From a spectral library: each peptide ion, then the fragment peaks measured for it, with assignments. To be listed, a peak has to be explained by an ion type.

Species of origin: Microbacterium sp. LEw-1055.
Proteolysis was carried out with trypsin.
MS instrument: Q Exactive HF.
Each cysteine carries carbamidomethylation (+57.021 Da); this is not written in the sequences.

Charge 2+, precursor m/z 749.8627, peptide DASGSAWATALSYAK
peak_mz 129.102 relInt 223 label y1-H2O
peak_mz 136.075 relInt 140 label Imm-Y
peak_mz 147.113 relInt 244 label y1
peak_mz 159.076 relInt 999 label a2
peak_mz 159.091 relInt 456 label Imm-W
peak_mz 187.071 relInt 711 label b2
peak_mz 218.151 relInt 480 label y2
peak_mz 256.091 relInt 188 label b3-H2O
peak_mz 313.113 relInt 141 label b4-H2O
peak_mz 381.213 relInt 179 label y3
peak_mz 468.246 relInt 529 label y4
peak_mz 652.363 relInt 139 label y6
peak_mz 753.412 relInt 187 label y7
peak_mz 824.449 relInt 448 label y8
peak_mz 1010.520 relInt 616 label y9
peak_mz 1081.568 relInt 177 label y10
Match confidence: 99%

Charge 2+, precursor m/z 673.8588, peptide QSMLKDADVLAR
peak_mz 104.053 relInt 452 label Imm-M
peak_mz 175.119 relInt 462 label y1
peak_mz 216.099 relInt 317 label b2
peak_mz 329.127 relInt 330 label b3-H2O
peak_mz 347.138 relInt 317 label b3
peak_mz 458.306 relInt 420 label y4
peak_mz 644.368 relInt 291 label y6
peak_mz 759.400 relInt 999 label y7
peak_mz 887.492 relInt 388 label y8
Match confidence: 99%